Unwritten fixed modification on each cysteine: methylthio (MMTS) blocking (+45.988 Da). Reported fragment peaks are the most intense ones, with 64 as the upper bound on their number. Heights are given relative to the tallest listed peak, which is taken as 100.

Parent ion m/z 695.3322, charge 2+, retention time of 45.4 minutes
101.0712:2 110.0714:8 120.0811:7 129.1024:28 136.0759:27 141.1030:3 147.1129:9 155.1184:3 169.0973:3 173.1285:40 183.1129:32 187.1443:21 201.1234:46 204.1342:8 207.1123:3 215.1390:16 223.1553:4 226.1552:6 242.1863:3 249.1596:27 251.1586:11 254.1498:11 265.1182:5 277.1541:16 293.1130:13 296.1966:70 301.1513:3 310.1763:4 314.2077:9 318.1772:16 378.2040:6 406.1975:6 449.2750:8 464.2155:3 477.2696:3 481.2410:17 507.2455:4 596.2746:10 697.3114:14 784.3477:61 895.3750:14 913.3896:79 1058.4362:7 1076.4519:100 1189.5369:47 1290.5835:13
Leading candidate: VTLYESTDYNGK - 99%
Molecular formula: C61H92N14O23
Intensity explained: 91%
Backbone bonds with an ion: 10 of 11
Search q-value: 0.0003
Precursor neutral mass: 1388.650 Da
Order taken from the database: T7-D8
Annotated peaks:
mz,ion
147.1129,y1
204.1342,y2
318.1772,y3
481.2410,y4
697.3114,y6
784.3477,y7
913.3896,y8
1076.4519,y9
1189.5369,y10
1290.5835,y11
201.1234,b2
314.2077,b3
477.2696,b4
129.1024,y1-H2O
301.1513,y3-NH3
464.2155,y4-NH3
895.3750,y8-H2O
1058.4362,y9-H2O
183.1129,b2-H2O
296.1966,b3-H2O
173.1285,a2
449.2750,a4
187.1443,int(TL-CO)
215.1390,int(TL)
249.1596,int(LY-CO)
265.1182,int(YE-CO)
277.1541,int(LY)
293.1130,int(YE)
378.2040,int(TLY)
406.1975,int(LYE)
507.2455,int(TLYE)
136.0759,imm. Y

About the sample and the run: The sample under study is from Paramecium triaurelia. The protein sample was treated with trypsin for digestion. Instrument of acquisition: LTQ Orbitrap Elite.